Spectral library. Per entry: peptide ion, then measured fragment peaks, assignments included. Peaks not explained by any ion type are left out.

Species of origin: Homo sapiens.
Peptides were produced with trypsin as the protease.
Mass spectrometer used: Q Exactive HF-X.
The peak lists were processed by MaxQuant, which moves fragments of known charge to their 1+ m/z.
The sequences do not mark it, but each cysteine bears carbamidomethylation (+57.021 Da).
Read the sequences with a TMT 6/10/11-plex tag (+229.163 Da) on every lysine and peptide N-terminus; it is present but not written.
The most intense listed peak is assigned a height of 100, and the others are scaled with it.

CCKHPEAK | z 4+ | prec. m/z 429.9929
102.055 5 imm. E
110.071 54 imm. H
133.043 3 imm. C(cam)
199.108 25 PE-CO internal
227.102 14 PE internal
230.170 58 intact tag
376.275 27 y1
390.200 5 b1
447.312 69 y2
550.232 4 b2
558.345 9 y3-H2O
576.355 55 y3
673.408 45 y4
879.493 49 a3
907.488 45 b3
1016.552 100 a4
1044.547 46 b4
1242.647 5 a6
1270.642 5 b6
1716.945 8 p
Conf.: 99%

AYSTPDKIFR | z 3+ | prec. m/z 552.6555
120.081 10 imm. F
136.076 17 imm. Y
158.092 7 y1-NH3
175.119 35 y1
230.170 73 intact tag
273.212 7 a1
301.207 13 b1
464.271 6 b2
602.345 12 b7-H2O^2
652.350 10 b4
792.529 43 y4
864.430 11 b6
1004.607 13 y6
1192.688 12 y8
1221.687 18 b7
1306.776 8 a8
1334.771 9 b8
1355.750 11 y9
1655.951 100 p
Conf.: 99%

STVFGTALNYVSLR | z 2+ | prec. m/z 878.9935
120.081 9 imm. F
136.076 19 imm. Y
175.119 28 y1
230.170 100 intact tag
317.202 10 b1
418.250 18 b2
489.323 8 a3
517.318 16 b3
664.385 9 b4
822.459 7 b6
870.490 7 p-NH3^2
1006.577 7 b8
1093.602 14 y10
1120.622 9 b9
1240.667 25 y11
1440.789 8 y13
Conf.: 99%